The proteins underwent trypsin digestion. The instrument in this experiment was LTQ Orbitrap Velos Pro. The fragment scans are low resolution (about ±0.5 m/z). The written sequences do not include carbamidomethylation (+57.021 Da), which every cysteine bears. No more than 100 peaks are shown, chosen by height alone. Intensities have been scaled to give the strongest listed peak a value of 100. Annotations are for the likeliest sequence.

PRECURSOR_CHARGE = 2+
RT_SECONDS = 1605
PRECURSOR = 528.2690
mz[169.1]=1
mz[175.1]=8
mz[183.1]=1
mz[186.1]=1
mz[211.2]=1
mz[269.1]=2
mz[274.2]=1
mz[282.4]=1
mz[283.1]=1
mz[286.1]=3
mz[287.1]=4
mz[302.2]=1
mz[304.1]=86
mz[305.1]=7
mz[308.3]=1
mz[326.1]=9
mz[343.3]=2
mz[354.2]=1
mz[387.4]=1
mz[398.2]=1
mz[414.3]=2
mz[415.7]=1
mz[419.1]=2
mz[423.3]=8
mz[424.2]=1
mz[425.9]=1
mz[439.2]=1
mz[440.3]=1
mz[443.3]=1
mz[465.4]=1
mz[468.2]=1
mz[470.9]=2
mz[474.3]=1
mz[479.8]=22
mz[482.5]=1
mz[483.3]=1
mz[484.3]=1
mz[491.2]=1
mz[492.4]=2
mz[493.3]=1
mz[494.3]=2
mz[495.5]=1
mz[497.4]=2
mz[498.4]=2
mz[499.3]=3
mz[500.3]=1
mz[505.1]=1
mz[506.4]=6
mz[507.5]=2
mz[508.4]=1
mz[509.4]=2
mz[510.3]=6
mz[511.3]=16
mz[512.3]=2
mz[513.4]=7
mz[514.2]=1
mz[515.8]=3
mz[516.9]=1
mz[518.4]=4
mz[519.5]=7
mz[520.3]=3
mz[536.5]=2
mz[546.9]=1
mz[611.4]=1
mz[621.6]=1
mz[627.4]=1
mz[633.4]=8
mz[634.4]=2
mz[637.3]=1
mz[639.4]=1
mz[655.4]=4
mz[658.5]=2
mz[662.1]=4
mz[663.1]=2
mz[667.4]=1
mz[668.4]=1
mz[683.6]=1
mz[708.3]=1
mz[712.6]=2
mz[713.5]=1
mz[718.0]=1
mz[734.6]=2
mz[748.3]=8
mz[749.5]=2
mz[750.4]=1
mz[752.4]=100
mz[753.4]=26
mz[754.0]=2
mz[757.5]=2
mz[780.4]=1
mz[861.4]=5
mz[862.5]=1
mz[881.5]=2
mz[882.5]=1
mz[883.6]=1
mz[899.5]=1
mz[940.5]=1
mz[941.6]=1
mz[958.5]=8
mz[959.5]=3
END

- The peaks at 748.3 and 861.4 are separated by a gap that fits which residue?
  Gap of 113.1 observed, consistent with residue mass 113.1 for leucine or isoleucine (L/I).

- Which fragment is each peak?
  175.1 y1, 286.1 y2-H2O, 287.1 y2-NH3, 304.1 y2, 423.3 b4, 424.2 b4 iso1, 479.8 y8^2+, 633.4 y5, 634.4 y5 iso1, 748.3 y6, 749.5 y6 iso1, 752.4 b7, 753.4 b7 iso1, 861.4 y7, 862.5 y7 iso1, 881.5 b8, 882.5 b8 iso1, 958.5 y8, 959.5 y8 iso1

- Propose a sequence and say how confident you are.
  PPLDITDER
Posterior probability: 0.99